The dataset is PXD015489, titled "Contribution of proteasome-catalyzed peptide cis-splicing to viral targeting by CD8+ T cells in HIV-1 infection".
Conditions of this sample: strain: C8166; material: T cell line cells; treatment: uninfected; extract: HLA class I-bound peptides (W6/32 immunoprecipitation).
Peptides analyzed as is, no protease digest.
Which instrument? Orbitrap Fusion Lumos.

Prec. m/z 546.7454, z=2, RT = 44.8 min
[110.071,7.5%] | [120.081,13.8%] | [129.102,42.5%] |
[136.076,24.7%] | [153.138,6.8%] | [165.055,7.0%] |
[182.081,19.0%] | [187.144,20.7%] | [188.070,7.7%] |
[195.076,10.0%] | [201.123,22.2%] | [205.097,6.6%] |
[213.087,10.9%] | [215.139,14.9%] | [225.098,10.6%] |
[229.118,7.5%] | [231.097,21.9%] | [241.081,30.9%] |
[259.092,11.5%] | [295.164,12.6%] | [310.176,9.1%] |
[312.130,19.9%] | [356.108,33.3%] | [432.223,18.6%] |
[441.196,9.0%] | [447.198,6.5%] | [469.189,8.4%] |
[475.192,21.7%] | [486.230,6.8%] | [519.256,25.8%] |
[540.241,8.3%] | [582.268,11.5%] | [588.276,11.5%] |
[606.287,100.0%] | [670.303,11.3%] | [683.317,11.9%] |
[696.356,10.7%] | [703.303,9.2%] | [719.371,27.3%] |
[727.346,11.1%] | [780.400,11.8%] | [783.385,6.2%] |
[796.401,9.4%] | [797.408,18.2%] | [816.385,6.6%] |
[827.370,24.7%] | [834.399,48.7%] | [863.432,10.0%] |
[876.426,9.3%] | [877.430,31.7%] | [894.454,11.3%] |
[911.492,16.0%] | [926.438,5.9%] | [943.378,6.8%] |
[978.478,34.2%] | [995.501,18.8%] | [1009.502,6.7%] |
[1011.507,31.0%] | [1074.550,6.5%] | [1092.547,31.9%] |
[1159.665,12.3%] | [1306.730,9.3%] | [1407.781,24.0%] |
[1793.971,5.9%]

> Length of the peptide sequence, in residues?
The peptide has 9 residues.

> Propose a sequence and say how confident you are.
EEDLSSHYL
Reliability: secure

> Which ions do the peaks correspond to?
imm H 110.071 | imm Y 136.076 | a2 231.097 | b2-H2O 241.081 | b2 259.092 | y2 295.164 | internal SSH 312.130 | b3-H2O 356.108 | y3 432.223 | b4-H2O 469.189 | internal SSHY 475.192 | y4 519.256 | y5-H2O 588.276 | y5 606.287 | y6 719.371 | y7-H2O 816.385 | y7 834.399 | b8-H2O 943.378

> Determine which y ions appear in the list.
y2, y3, y4, y5, y6 and y7.

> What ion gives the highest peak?
Peak m/z 606.287 -> y5: the last 5 residues (SSHYL), charge 1+.

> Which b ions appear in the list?
b2.

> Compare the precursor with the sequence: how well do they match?
Theoretical m/z 546.7458; mass error -0.8 ppm.